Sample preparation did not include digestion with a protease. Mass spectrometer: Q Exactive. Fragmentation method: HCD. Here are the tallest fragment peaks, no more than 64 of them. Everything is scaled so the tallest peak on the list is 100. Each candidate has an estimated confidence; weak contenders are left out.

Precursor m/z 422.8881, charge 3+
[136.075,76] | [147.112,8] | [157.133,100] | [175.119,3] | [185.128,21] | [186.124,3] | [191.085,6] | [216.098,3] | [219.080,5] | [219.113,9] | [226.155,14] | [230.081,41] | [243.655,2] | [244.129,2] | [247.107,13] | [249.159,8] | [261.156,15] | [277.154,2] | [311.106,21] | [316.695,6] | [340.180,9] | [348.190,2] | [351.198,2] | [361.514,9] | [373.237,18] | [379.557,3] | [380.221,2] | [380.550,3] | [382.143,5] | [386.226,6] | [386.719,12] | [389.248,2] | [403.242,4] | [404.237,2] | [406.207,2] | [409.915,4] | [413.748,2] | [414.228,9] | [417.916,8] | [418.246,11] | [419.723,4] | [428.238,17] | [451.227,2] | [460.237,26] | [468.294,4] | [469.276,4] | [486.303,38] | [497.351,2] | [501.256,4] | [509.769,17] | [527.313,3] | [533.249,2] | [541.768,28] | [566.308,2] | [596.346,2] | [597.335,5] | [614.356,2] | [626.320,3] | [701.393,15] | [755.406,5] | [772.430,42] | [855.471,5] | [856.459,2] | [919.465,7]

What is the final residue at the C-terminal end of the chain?
K, lysine.

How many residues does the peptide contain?
11 residues in total.

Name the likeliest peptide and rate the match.
ALYM[+15.9949]ASQPKNK
How sure: 0.99

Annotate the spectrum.
147.112 (y1); 261.156 (y2); 389.248 (y3); 486.303 (y4); 243.655 (y4++); 614.356 (y5); 701.393 (y6); 351.198 (y6++); 772.430 (y7); 386.719 (y7++); 919.465 (y8); 460.237 (y8++); 541.768 (y9++); 361.514 (y9+++); 185.128 (b2); 348.190 (b3); 244.129 (y2-NH3); 468.294 (y4-H2O); 469.276 (y4-NH3); 597.335 (y5-NH3); 755.406 (y7-NH3); 855.471 (y8-CH4SO); 428.238 (y8-CH4SO++); 451.227 (y8-H2O++); 509.769 (y9-CH4SO++); 157.133 (a2); 191.085 (int(M[+15.9949]A-CO)); 216.098 (int(SQ)); 219.080 (int(M[+15.9949]A)); 226.155 (int(PK)); 249.159 (int(LY-CO)); 277.154 (int(LY)); 311.106 (int(YM[+15.9949])); 382.143 (int(YM[+15.9949]A)); 136.075 (imm. Y)